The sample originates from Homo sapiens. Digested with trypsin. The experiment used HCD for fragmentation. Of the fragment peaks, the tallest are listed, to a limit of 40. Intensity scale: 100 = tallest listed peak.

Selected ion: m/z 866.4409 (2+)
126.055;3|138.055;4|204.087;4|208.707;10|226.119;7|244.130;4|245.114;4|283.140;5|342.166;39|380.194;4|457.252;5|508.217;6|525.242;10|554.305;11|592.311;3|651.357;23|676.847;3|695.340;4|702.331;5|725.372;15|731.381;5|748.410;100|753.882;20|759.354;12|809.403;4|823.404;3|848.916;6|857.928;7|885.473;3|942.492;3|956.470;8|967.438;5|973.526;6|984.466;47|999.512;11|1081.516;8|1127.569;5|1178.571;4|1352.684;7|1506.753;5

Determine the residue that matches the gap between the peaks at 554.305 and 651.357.
The step is 97.052; proline (P) has residue mass 97.053 and matches it.

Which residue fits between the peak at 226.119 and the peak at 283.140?
Gap: 57.021 | Match: glycine (G) | Residue mass: 57.021

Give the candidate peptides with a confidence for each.
PQGPPQQGGHPPPPQGR - 0.99

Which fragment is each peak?
457.252 -> y4; 554.305 -> y5; 651.357 -> y6; 748.410 -> y7; 885.473 -> y8; 942.492 -> y9; 999.512 -> y10; 1127.569 -> y11; 1352.684 -> y13; 676.847 -> y13++; 725.372 -> y14++; 1506.753 -> y15; 753.882 -> y15++; 226.119 -> b2; 283.140 -> b3; 380.194 -> b4; 984.466 -> b10; 1081.516 -> b11; 1178.571 -> b12; 731.381 -> y7-NH3; 809.403 -> y16-NH3++; 967.438 -> b10-NH3; 956.470 -> a10; 857.928 -> precursor-NH3++